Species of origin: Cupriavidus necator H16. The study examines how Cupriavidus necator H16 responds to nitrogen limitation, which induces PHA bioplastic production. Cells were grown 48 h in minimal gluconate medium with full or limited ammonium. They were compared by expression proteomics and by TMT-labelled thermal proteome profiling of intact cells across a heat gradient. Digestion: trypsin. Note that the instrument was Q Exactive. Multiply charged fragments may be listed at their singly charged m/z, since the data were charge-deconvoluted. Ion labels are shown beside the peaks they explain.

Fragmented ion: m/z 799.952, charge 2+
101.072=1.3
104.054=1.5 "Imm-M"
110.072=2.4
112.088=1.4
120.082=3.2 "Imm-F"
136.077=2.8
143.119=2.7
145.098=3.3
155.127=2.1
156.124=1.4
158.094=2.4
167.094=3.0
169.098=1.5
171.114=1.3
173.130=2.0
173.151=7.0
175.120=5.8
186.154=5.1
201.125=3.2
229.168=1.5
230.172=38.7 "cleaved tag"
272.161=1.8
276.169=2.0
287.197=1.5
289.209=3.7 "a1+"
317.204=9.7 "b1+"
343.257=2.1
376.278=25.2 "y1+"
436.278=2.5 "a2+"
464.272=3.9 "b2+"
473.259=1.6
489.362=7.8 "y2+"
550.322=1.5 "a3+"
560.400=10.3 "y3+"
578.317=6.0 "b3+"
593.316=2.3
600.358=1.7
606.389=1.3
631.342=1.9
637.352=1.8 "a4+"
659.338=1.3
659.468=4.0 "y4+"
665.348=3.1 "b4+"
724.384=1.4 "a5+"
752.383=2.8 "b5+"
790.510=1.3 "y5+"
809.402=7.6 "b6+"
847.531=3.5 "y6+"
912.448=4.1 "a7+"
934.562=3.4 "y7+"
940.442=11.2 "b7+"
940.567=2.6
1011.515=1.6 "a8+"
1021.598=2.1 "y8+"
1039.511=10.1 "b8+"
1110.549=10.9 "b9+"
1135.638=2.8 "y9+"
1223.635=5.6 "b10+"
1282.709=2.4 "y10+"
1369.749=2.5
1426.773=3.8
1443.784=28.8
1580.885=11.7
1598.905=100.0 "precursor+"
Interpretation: [TMT6plex]-SFNSSGMVAIK[TMT6plex], 0.99
Modifications: a TMT 6/10/11-plex tag on the N-terminus and a TMT 6/10/11-plex tag on K11 | Matched intensity: 72% | Bonds covered: 10 of 10 | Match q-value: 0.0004 | Species: Cupriavidus necator | Observed mass: 1597.889 Da | Order taken from the database: none